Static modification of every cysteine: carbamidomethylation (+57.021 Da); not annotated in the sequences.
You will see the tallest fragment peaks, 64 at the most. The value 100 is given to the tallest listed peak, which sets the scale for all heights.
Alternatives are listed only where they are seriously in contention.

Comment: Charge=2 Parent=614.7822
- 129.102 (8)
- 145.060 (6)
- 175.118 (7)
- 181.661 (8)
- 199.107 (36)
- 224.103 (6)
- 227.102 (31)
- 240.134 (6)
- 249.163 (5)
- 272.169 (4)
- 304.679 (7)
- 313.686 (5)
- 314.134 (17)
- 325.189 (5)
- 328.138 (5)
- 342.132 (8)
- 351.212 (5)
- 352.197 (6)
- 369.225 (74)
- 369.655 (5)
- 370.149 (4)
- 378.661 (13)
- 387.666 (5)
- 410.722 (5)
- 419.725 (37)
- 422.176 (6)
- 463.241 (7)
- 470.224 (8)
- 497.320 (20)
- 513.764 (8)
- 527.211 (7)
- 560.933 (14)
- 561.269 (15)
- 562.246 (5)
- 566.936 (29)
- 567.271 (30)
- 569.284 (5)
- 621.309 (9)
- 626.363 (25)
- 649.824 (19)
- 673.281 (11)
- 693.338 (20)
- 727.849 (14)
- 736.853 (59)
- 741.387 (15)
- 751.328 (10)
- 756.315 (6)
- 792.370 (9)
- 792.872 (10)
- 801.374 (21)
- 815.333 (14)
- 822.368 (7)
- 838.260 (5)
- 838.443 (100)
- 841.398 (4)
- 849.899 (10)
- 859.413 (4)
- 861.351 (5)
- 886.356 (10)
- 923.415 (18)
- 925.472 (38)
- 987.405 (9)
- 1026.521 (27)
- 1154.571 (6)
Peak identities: y7 at 815.333, y8 at 886.356, y9 at 987.405, y1-H2O at 129.102, y7-CH4SO at 751.328, y8-CH4SO at 822.368, y9-CH4SO at 923.415, b4-H2O at 325.189
Potential peptides:
1. AGITAGM(ox)SM(ox)TEK 90%
Mods: oxidation on M7 and oxidation on M9
Chemical formula: C48H85N13O20S2
Mass error: +1.9 ppm
Matched intensity: 8%
Protein match: Probable acyl-CoA dehydrogenase FadE8 (fadE8, I6X9J0)
Organism: Mycobacterium tuberculosis
Further peaks fit a co-eluting peptide: GSPESSGSQTSPDEKPPR (3+), giving b2 at 145.060, y1 at 175.118, y3 at 369.225, y4 at 497.320, y5 at 626.363, y6 at 741.387, y7 at 838.443, y8 at 925.472, y9 at 1026.521

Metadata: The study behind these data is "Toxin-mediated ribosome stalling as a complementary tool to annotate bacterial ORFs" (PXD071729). Derived from Mycobacterium tuberculosis H37Rv. enzyme=trypsin. Spectra from Orbitrap Eclipse.